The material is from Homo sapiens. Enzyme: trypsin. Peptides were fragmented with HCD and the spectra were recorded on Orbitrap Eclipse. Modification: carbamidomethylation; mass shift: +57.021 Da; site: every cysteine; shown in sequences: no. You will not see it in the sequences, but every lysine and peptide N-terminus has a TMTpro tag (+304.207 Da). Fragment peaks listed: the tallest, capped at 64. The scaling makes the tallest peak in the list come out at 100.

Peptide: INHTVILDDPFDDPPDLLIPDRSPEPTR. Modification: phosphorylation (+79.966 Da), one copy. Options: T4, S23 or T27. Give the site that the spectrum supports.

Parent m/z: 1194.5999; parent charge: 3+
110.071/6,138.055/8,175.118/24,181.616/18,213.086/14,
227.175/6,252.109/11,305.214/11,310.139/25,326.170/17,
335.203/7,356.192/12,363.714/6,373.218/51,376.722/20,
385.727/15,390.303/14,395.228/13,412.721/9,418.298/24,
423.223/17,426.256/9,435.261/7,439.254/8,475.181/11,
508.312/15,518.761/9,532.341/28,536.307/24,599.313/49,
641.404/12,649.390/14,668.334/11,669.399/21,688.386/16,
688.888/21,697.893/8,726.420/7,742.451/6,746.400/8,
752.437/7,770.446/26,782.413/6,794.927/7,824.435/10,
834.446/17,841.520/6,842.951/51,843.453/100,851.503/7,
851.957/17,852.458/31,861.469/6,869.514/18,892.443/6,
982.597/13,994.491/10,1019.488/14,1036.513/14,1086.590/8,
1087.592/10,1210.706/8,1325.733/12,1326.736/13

S23 bears the modification, and the peptide is INHTVILDDPFDDPPDLLIPDRS[Phospho]PEPTR. Ion(s) y3 at 373.218 and y5 at 599.313: match for S23, no match for T27. S23 fits b4^2 at 385.727, b4 at 770.446 and b5 at 869.514; the alternative, T4, fails to.

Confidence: 99%
Annotation: 110.071 Imm-H, 175.118 y1, 213.086 internal DP, 227.175 internal IL, 252.109 internal NH, 305.214 whole tag, 310.139 internal DPP, 326.170 internal PDL, 335.203 b3^2, 356.192 y3-NH3, 373.218 y3, 376.722 b4-H2O^2, 385.727 b4^2, 390.303 a1, 412.721 y7-H3PO4^2, 418.298 b1, 423.223 internal PPDL, 426.256 b5-H2O^2, 435.261 b5^2, 439.254 internal PDLL, 475.181 internal DDPF, 518.761 y9-H3PO4^2, 532.341 b2, 536.307 internal PPDLL, 599.313 y5, 641.404 a3, 649.390 internal PPDLLI, 668.334 y6-H3PO4, 669.399 b3, 688.386 y12-H3PO4^2, 688.888 y12-H3PO4^2 iso1, 742.451 a4, 752.437 b4-H2O, 770.446 b4, 824.435 y7-H3PO4, 841.520 a5, 842.951 b12^2, 843.453 b12^2 iso1, 851.503 b5-H2O, 869.514 b5, 982.597 b6, 1036.513 y9-H3PO4, 1210.706 b8, 1325.733 b9, 1326.736 b9 iso1